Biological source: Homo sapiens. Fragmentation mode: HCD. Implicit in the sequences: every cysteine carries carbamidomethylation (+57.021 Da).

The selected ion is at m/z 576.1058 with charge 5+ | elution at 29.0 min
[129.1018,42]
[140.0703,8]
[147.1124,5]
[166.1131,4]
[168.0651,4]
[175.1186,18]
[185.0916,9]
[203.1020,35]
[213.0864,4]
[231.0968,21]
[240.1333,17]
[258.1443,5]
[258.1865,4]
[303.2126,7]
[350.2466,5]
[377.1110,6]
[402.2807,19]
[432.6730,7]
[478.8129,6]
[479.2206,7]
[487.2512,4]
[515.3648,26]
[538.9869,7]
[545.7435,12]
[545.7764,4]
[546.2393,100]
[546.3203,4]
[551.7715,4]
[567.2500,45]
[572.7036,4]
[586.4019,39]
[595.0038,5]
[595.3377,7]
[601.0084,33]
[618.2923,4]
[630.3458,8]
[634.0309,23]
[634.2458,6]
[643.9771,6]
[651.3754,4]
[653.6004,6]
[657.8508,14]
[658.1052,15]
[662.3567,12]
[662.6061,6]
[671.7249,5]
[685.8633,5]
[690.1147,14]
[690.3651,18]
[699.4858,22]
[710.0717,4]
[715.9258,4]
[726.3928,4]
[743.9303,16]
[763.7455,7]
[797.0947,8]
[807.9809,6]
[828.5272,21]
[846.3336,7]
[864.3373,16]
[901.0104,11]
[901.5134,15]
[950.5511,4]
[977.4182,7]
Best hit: TEEKTCDLVGEKGKESEKELALVKR, probability 99%
Modified residues: only the fixed ones
Elemental formula: C121H210N34O44S
Monoisotopic mass: 2875.4961 Da
Intensity explained: 53%
Precursor neutral mass: 2875.493 Da
Peak labels:
175.12 → y1
203.10 → a2
213.09 → b2-18
231.10 → b2
240.13 → EK-18 internal
258.14 → EK internal
258.19 → y4(2+)
303.21 → y2
350.25 → y6(2+)
377.11 → TCD internal
402.28 → y3
432.67 → b7(2+)
478.81 → y8(2+)
515.36 → y4
538.99 → y14(3+)
572.70 → parent-17(5+)
586.40 → y5
601.01 → y16(3+)
634.03 → y17(3+)
651.38 → y11(2+)
671.72 → y18(3+)
699.49 → y6
710.07 → y19(3+)
743.93 → y13(2+)
797.09 → y21(3+)
807.98 → y14(2+)
828.53 → y7
846.33 → b7-18
864.34 → b7
901.01 → y16(2+)
901.51 → y16(2+) isotope
950.55 → y17(2+)
977.42 → b8